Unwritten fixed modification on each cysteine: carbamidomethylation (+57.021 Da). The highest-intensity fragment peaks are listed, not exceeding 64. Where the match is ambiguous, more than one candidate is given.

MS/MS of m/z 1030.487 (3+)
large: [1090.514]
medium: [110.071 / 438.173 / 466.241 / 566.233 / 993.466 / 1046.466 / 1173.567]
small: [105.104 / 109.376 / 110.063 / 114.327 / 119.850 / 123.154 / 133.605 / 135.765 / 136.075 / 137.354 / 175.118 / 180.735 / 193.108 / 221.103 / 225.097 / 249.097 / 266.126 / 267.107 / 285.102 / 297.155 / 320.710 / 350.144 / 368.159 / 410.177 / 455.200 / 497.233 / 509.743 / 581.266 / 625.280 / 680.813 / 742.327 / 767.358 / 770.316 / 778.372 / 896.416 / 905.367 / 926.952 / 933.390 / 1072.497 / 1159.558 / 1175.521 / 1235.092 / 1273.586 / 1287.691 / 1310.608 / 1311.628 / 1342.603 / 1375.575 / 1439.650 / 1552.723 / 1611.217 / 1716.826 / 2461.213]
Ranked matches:
  ANDHQGFYLLNSIIEHM(+15.99)PPESVDQYR (99%)
Modified residues: oxidation on M17; Elemental formula: C136H201N37O44S; Calculated mass: 3088.4349 Da; Intensity explained: 77%; Bond coverage: 16 of 25; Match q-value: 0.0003; Order not fixed by the main ion series: A1-H4, G6-F7, I13-H16, S21-V22, Q24-Y25
Peak annotations:
175.118  y(1)
466.241  y(3)
581.266  y(4)
767.358  y(6)
896.416  y(7)
993.466  y(8)
497.233  y(8)++
1090.514  y(9)
438.173  b(4)
566.233  b(5)
770.316  b(7)
933.390  b(8)
1046.466  b(9)
1159.558  b(10)
1273.586  b(11)
680.813  b(12)++
926.952  b(16)++
1072.497  y(9)-H2O
1310.608  y(11)-CH4SO
1439.650  y(12)-CH4SO
1342.603  b(12)-H2O
410.177  a(4)
742.327  a(7)
249.097  int EH-H2O
266.126  int HQ
267.107  int EH
285.102  int HM(+15.99)
368.159  int GFY
625.280  int PPESVD
110.071  immonium H
136.075  immonium Y

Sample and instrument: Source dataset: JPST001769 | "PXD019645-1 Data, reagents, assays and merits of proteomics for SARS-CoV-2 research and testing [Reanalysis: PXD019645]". Protease: trypsin. Which instrument? Orbitrap Fusion Lumos.